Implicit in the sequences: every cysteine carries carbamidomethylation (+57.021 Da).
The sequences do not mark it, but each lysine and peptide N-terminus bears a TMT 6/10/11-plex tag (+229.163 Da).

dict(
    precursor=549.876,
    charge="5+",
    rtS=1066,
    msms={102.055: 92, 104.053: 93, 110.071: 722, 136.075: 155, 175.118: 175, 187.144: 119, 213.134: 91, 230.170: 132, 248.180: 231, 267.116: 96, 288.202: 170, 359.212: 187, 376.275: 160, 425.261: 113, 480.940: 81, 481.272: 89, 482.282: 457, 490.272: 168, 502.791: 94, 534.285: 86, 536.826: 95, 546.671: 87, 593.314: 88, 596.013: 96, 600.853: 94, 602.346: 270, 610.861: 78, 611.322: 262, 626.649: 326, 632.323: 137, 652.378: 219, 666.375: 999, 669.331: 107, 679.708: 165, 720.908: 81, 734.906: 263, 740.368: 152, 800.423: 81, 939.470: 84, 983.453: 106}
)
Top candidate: EPHLRPLMQHMYDQEEGHLR
Posterior probability: 99%
Molecular formula: C116[13C]4H186N35[15N]O34S2
Cleavages seen: 14 of 19
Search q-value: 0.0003
Measured neutral mass: 2744.344 Da
What each peak is: [(175.118, "y1"), (288.202, "y2"), (425.261, "y3"), (213.134, "y3^2"), (482.282, "y4"), (611.322, "y5"), (740.368, "y6"), (983.453, "y8"), (359.212, "b1"), (536.826, "b7^2"), (602.346, "b8^2"), (666.375, "b9^2"), (734.906, "b10^2"), (490.272, "b10^3"), (800.423, "b11^2"), (939.470, "b13^2"), (626.649, "b13^3"), (669.331, "b14^3"), (102.055, "imm E"), (104.053, "imm M"), (110.071, "imm H"), (136.075, "imm Y"), (230.170, "intact tag")]

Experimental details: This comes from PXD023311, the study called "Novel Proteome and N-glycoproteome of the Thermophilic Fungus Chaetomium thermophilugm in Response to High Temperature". The sample analysed here came from Thermochaetoides thermophila. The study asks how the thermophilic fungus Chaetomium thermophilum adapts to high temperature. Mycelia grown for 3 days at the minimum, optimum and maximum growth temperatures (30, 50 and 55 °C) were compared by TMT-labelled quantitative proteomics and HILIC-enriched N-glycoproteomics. Conditions of this sample: strain: CGMCC 3.17990; material: mycelium; medium: CCM medium; time: 3 days growth; temperature: 30, 50 and 55 °C mixed in one TMT set; fraction: 17. Digestion was done with trypsin. Note that the data were acquired on Q Exactive Plus with HCD fragmentation.